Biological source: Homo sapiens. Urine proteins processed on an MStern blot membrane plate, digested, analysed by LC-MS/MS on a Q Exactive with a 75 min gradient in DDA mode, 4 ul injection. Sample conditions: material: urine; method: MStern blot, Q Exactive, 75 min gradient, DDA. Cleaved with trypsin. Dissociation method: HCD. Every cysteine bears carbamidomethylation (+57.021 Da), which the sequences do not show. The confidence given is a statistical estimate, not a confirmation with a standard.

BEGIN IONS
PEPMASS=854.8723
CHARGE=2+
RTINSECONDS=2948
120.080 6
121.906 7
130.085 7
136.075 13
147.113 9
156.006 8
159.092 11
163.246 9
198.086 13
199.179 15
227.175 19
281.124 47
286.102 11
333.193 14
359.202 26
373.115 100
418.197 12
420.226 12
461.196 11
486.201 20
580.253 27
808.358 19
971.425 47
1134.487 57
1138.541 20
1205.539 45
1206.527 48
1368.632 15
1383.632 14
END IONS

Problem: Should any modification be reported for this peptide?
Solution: Yes, it carries oxidation on M4.

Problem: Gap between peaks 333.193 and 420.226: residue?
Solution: The two peaks differ by 87.033; this matches serine (S), residue mass 87.032.

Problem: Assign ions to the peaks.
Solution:
* 147.113 = y1
* 333.193 = y2
* 420.226 = y3
* 580.253 = y4
* 808.358 = y6
* 971.425 = y7
* 1134.487 = y8
* 1205.539 = y9
* 130.085 = y1-NH3
* 373.115 = b4-H2O
* 486.201 = b5-H2O
* 136.075 = imm Y
* 159.092 = imm W

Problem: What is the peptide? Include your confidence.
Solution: EGGM[Oxidation]LAYYEVCSWK (0.99)

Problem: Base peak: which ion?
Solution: The m/z 373.115 peak is b4-H2O, meaning the first 4 residues (EGGM), charge 1+ after loss of water.

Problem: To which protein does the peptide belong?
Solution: Chitotriosidase-1 (CHIT1, Q13231), residues 297 to 310.